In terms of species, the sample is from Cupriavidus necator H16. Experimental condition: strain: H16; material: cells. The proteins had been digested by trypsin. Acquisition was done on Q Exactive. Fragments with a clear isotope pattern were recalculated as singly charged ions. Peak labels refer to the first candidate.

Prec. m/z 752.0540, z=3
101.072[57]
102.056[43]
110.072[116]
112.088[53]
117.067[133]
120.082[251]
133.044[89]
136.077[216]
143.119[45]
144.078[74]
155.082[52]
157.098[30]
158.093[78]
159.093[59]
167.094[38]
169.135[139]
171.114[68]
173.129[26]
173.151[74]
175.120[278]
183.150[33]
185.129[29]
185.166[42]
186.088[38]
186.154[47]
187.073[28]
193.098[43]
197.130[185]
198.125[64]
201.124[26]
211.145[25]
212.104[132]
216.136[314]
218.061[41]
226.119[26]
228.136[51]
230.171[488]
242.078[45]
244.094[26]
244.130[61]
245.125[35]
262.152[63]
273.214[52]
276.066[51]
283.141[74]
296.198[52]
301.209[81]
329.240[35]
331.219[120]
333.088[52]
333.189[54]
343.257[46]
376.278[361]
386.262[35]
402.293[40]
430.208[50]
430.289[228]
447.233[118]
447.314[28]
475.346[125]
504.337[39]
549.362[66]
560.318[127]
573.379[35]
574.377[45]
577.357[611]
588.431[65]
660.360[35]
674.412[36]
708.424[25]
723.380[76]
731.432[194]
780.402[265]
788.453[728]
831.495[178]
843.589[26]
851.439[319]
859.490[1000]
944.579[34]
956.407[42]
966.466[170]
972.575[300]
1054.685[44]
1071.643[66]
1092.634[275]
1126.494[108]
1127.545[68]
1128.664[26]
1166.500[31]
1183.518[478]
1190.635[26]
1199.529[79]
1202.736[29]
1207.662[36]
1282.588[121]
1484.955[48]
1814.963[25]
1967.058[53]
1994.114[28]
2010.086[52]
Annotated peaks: 175.12 [y1 +R] | 262.15 [y2 +S] | 333.19 [y3 +A] | 447.23 [y4 +N] | 560.32 [y5 +L] | 723.38 [y6 +Y] | 780.40 [y7 +G] | 851.44 [y8 +A] | 966.47 [y9 +D] | 1126.49 [y10 +C[+57.0215]] | 1183.52 [y11 +G] | 1282.59 [y12 +V] | 331.22 [b1 +[+229.1629]-T] | 430.29 [b2 +V] | 577.36 [b3 +F] | 674.41 [b4 +P] | 731.43 [b5 +G] | 788.45 [b6 +G] | 859.49 [b7 +A] | 972.58 [b8 +L] | 1071.64 [b9 +V] | 1128.66 [b10 +G] | 158.09 [y1-NH3] | 245.13 [y2-NH3] | 430.21 [y4-NH3] | 1166.50 [y11-NH3] | 402.29 [a2] | 549.36 [a3] | 831.50 [a7] | 944.58 [a8] | 155.08 [int(PG)] | 157.10 [int(VG)] | 185.13 [int(AL)] | 186.09 [int(NA)] | 187.07 [int(DA)] | 212.10 [int(PGG)] | 218.06 [int(GC[+57.0215])] | 228.14 [int(LN)] | 244.09 [int(DAG)] | 276.07 [int(C[+57.0215]D)] | 283.14 [int(PGGA)] | 333.09 [int(GC[+57.0215]D)] | 112.09 [Imm-R-NH3] | 120.08 [Imm-F] | 133.04 [Imm-C(cam)] | 136.08 [Imm-Y] | 230.17 [intact tag]
First choice: [+229.1629]-TVFPGGALVGC[+57.0215]DAGYLNASR (confident)
Mods: a TMT 6/10/11-plex tag on the N-terminus and carbamidomethylation on C11 | Elemental formula: C96[13C]4H157N26[15N]O30S | Calculated monoisotopic mass: 2253.1415 Da | Explained intensity: 68% | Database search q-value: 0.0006 | Observed mass: 2253.140 Da